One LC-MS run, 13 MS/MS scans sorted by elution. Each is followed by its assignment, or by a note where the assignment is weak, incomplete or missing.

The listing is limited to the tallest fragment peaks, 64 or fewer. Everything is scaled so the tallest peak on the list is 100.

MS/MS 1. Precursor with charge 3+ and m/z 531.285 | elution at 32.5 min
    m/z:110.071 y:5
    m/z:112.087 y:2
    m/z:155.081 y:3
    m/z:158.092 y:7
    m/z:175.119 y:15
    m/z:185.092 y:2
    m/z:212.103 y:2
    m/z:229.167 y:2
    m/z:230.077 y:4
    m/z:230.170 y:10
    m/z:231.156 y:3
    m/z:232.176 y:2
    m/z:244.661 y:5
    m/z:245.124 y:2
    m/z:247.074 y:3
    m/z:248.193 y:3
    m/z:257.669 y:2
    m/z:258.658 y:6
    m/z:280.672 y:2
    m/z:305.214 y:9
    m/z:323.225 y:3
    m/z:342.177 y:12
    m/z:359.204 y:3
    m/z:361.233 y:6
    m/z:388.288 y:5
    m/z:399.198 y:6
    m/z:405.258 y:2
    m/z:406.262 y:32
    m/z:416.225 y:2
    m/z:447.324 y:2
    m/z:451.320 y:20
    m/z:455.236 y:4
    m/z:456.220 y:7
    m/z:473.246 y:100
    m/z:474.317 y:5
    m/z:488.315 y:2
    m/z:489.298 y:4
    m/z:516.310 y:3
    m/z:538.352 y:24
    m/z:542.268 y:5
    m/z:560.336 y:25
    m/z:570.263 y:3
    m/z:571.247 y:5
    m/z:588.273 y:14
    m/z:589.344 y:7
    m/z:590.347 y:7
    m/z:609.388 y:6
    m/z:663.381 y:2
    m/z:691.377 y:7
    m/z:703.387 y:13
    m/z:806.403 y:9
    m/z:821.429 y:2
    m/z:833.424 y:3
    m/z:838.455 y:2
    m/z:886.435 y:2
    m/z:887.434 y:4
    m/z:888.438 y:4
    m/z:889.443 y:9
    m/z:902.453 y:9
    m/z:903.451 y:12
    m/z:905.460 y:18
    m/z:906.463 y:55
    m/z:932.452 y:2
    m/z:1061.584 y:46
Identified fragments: none
Putative peptide: unidentified
Neutral mass: 1590.833 Da

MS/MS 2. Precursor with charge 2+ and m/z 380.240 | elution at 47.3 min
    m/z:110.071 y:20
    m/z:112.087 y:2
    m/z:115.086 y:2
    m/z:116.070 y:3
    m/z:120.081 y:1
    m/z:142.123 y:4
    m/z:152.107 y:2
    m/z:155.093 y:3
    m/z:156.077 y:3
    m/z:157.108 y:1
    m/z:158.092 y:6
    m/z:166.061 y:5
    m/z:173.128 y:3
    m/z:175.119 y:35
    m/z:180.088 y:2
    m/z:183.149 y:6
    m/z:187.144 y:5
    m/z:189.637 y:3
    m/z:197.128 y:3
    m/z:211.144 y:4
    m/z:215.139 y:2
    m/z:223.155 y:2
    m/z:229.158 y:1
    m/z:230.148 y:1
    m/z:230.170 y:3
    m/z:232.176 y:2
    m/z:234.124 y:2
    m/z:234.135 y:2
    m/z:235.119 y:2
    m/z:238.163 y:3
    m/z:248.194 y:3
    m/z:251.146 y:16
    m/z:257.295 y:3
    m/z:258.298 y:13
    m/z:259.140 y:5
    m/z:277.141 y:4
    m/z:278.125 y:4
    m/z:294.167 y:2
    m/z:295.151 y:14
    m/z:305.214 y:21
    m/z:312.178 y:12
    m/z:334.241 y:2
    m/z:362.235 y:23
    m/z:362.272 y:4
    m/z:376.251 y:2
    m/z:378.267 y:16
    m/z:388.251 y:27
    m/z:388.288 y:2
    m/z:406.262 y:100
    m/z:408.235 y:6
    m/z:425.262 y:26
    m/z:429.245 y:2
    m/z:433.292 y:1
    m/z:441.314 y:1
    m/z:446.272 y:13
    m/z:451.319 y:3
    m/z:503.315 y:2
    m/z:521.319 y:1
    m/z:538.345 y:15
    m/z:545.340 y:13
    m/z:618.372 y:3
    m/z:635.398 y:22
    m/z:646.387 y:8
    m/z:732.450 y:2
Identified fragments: none
Putative peptide: unknown
Neutral mass: 758.465 Da

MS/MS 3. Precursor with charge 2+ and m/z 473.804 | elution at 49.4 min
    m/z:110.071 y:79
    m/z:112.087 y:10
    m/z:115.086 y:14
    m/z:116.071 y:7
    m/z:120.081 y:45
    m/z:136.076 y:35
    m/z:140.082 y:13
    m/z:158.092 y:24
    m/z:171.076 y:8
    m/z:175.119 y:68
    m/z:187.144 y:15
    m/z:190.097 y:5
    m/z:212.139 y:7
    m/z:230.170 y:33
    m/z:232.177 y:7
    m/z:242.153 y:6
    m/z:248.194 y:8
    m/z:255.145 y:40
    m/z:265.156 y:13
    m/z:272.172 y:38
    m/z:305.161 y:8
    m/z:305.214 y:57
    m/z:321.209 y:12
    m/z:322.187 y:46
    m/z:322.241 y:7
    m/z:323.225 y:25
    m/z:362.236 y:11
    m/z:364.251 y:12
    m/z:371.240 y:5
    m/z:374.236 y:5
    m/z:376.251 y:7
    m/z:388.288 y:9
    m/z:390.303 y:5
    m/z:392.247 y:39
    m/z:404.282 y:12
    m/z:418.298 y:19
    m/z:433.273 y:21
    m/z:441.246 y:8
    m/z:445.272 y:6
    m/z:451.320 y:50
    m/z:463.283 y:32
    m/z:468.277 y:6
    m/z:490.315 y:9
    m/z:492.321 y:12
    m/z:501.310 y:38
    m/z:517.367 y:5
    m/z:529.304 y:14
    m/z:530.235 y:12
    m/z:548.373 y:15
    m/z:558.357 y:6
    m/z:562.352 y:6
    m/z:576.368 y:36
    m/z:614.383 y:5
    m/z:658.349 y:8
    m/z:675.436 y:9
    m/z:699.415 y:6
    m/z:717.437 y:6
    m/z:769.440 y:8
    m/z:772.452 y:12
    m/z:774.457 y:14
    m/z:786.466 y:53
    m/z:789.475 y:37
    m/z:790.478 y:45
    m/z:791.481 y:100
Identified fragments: none
Putative peptide: no confident match
Neutral mass: 945.593 Da

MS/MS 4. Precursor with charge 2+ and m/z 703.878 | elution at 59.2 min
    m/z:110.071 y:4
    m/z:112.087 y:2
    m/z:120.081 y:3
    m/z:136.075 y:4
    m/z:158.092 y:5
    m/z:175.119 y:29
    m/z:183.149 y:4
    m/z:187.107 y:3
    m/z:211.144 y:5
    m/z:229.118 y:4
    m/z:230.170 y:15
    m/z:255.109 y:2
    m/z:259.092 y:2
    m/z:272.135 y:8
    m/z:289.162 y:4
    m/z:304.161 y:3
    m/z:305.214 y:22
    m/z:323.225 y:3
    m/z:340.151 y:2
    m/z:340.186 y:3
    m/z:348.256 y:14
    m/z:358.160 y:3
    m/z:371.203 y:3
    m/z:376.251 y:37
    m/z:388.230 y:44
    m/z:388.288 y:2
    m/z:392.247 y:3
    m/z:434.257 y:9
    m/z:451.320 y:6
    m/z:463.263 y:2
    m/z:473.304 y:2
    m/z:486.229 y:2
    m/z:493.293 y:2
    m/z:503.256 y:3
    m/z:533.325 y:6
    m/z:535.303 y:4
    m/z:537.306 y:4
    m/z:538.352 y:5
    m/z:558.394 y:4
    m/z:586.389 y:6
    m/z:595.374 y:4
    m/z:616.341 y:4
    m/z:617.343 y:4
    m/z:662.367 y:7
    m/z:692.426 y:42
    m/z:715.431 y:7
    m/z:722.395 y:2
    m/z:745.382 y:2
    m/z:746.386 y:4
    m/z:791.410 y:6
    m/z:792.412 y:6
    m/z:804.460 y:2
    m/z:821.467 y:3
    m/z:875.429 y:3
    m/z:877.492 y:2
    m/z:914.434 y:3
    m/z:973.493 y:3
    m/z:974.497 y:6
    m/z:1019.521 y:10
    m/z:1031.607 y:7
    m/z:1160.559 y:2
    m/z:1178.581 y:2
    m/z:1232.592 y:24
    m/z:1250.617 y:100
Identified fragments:
- y1, 175.119
- y2, 289.162
- y3, 388.230
- y4, 503.256
- y5, 616.341
- y6, 745.382
- y8, 973.493
- b1, 434.257
- b2, 533.325
- b3, 662.367
- b4, 791.410
- b6, 1019.521
- y1-NH3, 158.092
- y2-NH3, 272.135
- y3-NH3, 371.203
- y4-NH3, 486.229
- int(VEE-H2O), 340.151
- int(VEE), 358.160
- immonium R-NH3, 112.087
- whole tag, 305.214
Putative peptide: (+304.21)-EVEELDVNR (firm)
Molecular formula: C53[13C]7H100N14[15N]2O22
Theoretical neutral mass: 1405.7374 Da
From protein: Chondroitin sulfate synthase 3 (Chsy3, Q5DTK1)
Neutral mass: 1405.741 Da

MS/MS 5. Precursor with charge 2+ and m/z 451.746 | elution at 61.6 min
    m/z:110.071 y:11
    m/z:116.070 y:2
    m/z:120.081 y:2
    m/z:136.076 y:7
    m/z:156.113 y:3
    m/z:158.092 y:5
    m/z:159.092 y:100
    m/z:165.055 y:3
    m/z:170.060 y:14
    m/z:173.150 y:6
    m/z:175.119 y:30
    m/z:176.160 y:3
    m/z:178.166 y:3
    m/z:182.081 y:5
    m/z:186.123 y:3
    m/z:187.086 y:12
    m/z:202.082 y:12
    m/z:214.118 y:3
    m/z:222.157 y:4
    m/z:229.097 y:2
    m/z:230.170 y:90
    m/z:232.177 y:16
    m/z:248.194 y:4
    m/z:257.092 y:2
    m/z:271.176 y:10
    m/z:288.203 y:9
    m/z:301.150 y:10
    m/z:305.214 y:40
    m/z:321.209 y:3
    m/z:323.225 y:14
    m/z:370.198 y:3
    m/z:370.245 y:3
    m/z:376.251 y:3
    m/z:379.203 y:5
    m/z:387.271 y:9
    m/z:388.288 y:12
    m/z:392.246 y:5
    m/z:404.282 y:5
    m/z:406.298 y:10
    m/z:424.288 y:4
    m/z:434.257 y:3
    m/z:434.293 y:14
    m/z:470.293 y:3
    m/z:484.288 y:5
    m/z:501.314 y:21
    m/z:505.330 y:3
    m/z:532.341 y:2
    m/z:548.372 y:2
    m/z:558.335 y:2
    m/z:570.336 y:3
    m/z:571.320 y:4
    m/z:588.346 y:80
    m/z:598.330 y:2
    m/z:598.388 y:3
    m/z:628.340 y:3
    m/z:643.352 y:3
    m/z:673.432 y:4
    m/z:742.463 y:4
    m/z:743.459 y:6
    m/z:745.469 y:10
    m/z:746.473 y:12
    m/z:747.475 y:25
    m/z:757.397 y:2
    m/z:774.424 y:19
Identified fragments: none
Putative peptide: none found
Neutral mass: 901.477 Da

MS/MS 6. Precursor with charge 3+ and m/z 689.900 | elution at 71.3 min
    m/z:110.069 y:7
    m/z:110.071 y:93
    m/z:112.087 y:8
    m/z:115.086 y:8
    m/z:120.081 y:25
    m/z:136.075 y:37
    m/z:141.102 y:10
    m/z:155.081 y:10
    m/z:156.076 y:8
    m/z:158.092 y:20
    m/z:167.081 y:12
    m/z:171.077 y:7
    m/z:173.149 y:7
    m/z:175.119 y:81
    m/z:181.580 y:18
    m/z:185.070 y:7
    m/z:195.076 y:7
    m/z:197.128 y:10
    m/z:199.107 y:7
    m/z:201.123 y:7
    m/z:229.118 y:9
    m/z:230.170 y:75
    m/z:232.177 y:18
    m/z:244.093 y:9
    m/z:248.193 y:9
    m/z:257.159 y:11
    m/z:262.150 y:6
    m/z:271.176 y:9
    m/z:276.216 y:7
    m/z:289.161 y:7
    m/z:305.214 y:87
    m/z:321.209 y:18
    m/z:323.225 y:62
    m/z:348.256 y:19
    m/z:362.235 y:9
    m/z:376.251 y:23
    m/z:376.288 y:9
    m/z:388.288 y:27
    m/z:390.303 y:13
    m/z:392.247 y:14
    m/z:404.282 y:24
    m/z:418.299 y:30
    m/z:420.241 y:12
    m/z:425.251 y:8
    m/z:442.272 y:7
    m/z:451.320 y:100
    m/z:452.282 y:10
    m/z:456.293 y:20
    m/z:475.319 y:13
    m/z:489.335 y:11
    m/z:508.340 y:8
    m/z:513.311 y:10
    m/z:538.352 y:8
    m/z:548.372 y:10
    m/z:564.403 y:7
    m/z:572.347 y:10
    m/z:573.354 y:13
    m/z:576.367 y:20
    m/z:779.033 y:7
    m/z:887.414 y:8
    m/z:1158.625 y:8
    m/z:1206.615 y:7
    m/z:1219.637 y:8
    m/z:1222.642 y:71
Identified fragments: none
Putative peptide: not identified
Neutral mass: 2066.678 Da

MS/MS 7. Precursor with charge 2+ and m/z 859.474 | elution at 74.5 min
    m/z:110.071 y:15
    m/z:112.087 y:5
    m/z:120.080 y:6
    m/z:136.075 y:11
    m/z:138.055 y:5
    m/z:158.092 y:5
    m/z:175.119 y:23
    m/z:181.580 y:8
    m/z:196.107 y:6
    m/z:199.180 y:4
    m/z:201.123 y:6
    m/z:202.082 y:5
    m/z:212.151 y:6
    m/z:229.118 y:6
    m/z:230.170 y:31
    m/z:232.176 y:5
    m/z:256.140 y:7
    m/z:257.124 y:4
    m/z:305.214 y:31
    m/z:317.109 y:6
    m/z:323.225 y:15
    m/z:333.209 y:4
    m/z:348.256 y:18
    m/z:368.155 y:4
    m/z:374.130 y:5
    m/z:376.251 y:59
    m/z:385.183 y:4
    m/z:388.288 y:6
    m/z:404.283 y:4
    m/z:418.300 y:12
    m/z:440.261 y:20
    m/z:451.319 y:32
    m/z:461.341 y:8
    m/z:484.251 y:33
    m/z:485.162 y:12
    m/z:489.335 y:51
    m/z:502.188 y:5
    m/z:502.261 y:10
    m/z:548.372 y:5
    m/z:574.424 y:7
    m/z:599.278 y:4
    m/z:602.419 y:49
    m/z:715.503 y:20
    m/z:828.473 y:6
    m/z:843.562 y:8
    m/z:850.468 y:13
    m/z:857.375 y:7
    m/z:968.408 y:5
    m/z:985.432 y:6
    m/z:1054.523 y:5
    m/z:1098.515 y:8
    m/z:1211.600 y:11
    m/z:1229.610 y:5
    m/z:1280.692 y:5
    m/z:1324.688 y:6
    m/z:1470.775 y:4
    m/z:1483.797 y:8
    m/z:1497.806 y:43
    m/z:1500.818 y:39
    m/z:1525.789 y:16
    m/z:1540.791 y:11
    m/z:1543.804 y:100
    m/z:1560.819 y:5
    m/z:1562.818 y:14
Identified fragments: none
Putative peptide: none found
Neutral mass: 1716.933 Da

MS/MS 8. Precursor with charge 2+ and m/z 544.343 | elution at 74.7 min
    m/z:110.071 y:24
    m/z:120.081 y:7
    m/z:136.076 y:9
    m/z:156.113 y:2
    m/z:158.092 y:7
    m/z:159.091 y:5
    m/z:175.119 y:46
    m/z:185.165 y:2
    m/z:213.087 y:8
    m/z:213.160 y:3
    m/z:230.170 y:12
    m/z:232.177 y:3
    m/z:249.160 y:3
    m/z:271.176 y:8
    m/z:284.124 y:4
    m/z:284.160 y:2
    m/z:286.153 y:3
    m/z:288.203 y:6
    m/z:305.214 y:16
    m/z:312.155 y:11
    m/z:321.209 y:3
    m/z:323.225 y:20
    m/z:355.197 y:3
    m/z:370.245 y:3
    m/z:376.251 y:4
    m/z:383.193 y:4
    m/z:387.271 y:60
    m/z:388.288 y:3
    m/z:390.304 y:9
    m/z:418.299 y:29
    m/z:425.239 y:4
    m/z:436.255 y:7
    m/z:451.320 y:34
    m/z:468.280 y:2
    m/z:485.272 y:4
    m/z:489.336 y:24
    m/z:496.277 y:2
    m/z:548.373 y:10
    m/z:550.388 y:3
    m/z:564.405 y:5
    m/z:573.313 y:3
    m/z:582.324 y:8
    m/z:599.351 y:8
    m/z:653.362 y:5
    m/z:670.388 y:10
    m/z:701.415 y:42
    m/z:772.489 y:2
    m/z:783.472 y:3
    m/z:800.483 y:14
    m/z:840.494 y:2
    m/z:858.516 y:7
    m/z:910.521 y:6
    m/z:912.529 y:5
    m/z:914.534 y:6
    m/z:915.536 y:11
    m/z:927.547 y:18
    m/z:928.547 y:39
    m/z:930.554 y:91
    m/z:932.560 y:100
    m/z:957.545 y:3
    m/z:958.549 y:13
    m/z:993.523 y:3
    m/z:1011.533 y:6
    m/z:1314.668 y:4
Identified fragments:
- y1, 175.119
- y2, 288.203
- y3, 387.271
- y5, 599.351
- y6, 670.388
- b1, 418.299
- b2, 489.336
- b4, 701.415
- b5, 800.483
- y1-NH3, 158.092
- y2-NH3, 271.176
- y3-NH3, 370.245
- y4-NH3, 485.272
- y5-NH3, 582.324
- y6-NH3, 653.362
- a1, 390.304
- a5, 772.489
- int(APD), 284.124
- int(PDV), 312.155
- int(APDV), 383.193
- int(PDVL), 425.239
- whole tag, 305.214
Putative peptide: (+304.21)-IAPDVLR (fair)
Neutral mass: 1086.671 Da

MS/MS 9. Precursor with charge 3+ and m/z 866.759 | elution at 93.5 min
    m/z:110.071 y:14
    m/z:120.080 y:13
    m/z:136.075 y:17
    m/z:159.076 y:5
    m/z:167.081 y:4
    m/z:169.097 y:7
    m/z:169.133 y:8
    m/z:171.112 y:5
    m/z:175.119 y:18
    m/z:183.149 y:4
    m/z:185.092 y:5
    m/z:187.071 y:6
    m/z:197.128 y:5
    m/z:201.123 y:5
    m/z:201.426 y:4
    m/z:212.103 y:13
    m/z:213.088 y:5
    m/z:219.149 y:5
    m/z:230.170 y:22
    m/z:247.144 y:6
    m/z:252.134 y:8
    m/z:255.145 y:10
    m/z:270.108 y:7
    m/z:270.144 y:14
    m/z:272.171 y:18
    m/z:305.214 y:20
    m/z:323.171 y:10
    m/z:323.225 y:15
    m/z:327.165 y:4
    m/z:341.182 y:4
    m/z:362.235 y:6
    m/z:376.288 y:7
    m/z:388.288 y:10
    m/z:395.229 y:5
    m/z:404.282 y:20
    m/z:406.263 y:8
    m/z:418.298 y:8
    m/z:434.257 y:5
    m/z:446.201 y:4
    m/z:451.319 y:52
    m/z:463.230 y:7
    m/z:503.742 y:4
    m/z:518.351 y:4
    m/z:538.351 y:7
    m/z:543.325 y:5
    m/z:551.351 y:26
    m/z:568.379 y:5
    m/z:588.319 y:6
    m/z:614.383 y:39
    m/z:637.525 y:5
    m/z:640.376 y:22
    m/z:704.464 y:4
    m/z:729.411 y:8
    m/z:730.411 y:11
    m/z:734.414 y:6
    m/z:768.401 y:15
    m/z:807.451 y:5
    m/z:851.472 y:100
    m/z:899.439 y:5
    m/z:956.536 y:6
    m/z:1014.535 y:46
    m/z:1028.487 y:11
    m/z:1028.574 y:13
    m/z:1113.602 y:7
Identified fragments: none
Putative peptide: no peptide assigned
Neutral mass: 2597.255 Da

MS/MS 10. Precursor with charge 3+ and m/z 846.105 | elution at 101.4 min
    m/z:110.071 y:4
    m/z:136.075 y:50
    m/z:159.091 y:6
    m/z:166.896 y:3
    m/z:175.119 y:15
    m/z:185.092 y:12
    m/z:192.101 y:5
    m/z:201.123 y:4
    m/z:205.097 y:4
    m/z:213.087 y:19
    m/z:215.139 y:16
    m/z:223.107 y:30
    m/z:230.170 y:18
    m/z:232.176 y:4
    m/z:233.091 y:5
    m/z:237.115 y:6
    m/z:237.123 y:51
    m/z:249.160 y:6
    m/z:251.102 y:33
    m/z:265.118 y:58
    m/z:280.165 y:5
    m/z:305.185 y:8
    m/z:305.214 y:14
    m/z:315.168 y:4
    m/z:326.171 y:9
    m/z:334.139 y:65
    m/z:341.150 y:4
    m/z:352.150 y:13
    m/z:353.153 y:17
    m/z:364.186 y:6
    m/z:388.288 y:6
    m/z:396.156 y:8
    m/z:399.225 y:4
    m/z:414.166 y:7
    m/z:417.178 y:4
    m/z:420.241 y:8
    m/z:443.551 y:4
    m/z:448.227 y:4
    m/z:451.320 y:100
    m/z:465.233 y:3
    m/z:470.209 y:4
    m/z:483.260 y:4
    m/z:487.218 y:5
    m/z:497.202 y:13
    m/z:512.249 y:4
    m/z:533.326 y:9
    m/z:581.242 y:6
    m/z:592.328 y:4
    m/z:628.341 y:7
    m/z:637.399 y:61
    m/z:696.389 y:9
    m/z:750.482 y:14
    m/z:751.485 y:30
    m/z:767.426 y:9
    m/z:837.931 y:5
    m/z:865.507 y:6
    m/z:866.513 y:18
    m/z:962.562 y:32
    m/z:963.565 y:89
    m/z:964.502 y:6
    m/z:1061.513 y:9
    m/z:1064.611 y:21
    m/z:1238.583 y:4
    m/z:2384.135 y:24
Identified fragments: none
Putative peptide: no reliable match
Neutral mass: 2535.293 Da

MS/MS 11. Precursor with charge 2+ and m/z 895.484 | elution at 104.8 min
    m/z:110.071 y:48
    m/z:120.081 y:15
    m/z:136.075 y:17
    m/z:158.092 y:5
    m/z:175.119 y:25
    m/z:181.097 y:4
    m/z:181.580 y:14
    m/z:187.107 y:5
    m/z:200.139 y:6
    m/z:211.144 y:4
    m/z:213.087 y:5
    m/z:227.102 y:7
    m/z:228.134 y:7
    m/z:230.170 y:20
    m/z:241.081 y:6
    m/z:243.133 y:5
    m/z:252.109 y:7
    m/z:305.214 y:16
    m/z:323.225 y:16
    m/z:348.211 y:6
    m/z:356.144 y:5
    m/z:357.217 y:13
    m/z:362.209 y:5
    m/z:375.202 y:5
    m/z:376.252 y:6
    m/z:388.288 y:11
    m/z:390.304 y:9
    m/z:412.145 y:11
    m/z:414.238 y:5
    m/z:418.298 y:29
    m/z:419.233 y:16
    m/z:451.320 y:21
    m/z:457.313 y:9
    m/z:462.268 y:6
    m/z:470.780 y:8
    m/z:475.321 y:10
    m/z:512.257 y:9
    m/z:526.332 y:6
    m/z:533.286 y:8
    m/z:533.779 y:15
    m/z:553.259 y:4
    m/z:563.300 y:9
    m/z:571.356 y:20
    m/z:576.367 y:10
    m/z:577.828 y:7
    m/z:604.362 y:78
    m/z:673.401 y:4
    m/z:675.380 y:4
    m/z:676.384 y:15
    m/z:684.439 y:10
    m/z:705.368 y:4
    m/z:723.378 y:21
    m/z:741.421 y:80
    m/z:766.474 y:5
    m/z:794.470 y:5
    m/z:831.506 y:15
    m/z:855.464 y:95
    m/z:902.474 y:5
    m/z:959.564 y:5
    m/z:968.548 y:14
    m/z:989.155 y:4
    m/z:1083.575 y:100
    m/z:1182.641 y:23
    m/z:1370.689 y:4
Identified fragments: none
Putative peptide: no confident match
Neutral mass: 1788.953 Da

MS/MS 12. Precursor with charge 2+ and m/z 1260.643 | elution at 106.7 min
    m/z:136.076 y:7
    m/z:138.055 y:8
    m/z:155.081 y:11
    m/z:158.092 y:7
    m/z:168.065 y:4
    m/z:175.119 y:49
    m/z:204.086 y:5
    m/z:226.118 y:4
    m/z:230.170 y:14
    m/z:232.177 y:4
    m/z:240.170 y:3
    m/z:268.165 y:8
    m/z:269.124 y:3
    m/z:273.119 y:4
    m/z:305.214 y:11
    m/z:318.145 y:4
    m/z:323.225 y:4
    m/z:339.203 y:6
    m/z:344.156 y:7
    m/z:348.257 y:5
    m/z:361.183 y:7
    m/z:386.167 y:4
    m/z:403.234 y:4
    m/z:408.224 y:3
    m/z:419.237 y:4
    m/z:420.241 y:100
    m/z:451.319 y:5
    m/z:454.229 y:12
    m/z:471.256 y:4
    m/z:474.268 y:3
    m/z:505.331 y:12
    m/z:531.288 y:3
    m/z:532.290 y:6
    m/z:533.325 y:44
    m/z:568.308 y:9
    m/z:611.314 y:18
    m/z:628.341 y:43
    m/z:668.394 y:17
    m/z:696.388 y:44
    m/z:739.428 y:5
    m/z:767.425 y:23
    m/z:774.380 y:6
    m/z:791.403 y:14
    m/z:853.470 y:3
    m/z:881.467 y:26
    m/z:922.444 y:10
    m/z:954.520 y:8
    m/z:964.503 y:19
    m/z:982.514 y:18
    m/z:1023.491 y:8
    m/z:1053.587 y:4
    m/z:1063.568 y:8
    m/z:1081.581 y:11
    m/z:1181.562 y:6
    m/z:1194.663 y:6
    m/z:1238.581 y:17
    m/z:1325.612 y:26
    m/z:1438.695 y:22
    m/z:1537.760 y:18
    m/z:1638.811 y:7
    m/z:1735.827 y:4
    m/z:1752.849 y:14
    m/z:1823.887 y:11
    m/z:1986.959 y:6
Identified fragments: none
Putative peptide: no reliable match
Neutral mass: 2519.271 Da
Some peaks fit a peptide that may have been co-isolated: (+304.21)-DLYANTVLSGGTTMYPGIADR/2 at m/z 1260.14, with y1 175.119, y3 361.183, y4 474.268, y5 531.288, b2 533.325, y6 628.341, b3 696.388, b4 767.425, y7 791.403, b5 881.467, y8 922.444, b6 982.514, y9 1023.491, b7 1081.581, y11 1181.562, b8 1194.663, y12 1238.581, y13 1325.612, y14 1438.695, y15 1537.760, y16 1638.811, y17 1752.849, y18 1823.887, y19 1986.959

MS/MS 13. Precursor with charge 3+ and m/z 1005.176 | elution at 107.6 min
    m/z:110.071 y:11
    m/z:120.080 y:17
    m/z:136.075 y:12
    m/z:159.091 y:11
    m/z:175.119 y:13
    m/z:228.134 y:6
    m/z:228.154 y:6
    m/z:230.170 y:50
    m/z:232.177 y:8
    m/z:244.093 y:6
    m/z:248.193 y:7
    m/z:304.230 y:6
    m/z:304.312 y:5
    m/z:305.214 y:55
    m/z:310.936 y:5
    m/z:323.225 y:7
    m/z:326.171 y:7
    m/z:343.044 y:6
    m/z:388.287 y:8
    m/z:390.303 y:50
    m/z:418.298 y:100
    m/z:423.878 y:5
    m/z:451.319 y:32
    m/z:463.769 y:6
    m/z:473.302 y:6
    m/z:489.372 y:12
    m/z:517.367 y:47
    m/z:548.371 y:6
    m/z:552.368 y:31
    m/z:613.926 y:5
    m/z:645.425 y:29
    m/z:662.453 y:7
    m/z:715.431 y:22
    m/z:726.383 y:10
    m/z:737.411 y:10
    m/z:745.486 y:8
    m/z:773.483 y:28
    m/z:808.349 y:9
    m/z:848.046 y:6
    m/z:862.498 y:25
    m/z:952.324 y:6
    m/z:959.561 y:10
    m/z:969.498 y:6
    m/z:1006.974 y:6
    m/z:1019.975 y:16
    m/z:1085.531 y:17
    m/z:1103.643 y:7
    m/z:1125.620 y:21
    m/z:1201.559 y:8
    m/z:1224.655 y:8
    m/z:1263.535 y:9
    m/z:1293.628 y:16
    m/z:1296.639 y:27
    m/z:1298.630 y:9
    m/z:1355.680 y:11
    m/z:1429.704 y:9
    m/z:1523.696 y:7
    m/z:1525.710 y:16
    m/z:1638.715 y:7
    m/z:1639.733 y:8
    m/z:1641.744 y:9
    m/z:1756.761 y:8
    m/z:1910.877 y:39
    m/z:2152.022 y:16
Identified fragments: none
Putative peptide: no confident match
Neutral mass: 3012.506 Da

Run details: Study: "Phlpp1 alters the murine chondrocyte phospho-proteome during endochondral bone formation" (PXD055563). The sample was taken from Mus musculus. Conditions of this sample: material: chondrocytes; extract: total protein (unenriched); fraction: 06. enzyme=trypsin. Instrument = Orbitrap Fusion Lumos.